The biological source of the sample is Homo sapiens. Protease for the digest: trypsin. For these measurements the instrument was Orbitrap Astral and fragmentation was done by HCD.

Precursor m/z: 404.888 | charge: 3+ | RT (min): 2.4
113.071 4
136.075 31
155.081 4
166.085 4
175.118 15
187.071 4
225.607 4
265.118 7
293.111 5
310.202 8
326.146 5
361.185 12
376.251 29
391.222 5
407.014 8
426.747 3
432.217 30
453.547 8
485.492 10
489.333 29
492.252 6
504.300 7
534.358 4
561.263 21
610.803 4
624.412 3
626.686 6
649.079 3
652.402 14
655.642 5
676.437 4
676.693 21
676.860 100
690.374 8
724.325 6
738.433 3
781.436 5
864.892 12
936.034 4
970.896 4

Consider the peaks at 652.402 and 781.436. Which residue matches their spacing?
It works out to 129.034, which fits glutamate (E) (residue mass 129.043).

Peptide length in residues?
Length: 8 residues.

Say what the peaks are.
y1 at 175.118; y3 at 361.185; y4 at 432.217; y5 at 561.263; y6 at 724.325; b1 at 376.251; b2 at 489.333; b3 at 652.402; b4 at 781.436; a3 at 624.412; internal GE at 187.071; internal YE-CO at 265.118; internal YE at 293.111; Y immonium at 136.075

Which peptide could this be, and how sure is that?
[+304.2071]-ALYEAGER (0.99)

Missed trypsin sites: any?
Zero missed sites.

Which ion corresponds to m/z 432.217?
The ion y4 accounts for m/z 432.217: the last 4 residues (AGER), charge 1+.